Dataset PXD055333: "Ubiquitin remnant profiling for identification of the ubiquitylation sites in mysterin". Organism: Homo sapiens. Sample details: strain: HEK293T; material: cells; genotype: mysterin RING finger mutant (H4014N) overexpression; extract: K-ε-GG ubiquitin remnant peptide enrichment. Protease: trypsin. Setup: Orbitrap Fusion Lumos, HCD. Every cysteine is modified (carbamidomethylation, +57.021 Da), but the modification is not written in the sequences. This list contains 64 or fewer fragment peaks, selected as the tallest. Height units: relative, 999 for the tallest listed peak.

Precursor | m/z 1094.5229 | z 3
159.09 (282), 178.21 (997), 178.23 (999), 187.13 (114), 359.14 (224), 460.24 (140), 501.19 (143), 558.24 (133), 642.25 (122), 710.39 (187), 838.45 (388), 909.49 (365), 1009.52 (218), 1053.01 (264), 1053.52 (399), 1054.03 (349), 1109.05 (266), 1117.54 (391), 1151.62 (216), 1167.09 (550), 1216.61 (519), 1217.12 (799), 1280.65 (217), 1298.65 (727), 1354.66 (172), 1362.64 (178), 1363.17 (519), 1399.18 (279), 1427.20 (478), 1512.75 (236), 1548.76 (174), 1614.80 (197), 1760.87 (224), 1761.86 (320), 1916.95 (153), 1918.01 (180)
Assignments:
* 1167.09 = y(22)++
* 1216.61 = y(23)++
* 1117.54 = y(21)++
* 838.45 = y(9)
* 909.49 = y(10)
* 159.09 = Imm-W
* 1109.05 = y(21)-NH3++
* 1053.01 = y(20)++
* 1512.75 = y(14)
* 359.14 = b(3)
* 1760.87 = y(16)
* 1009.52 = y(19)++
* 1280.65 = y(12)
* 1151.62 = y(11)
* 710.39 = y(7)
* 1916.95 = y(18)
* 460.24 = y(5)
* 558.24 = b(6)
What it could be:
- WGDAGAEYVVESTGVFTTMEK(gg)AGAHLQGGAK [99%]
Elemental formula: C143H217N39O48S | Error: +0.3 ppm | Bond coverage: 16 of 30 | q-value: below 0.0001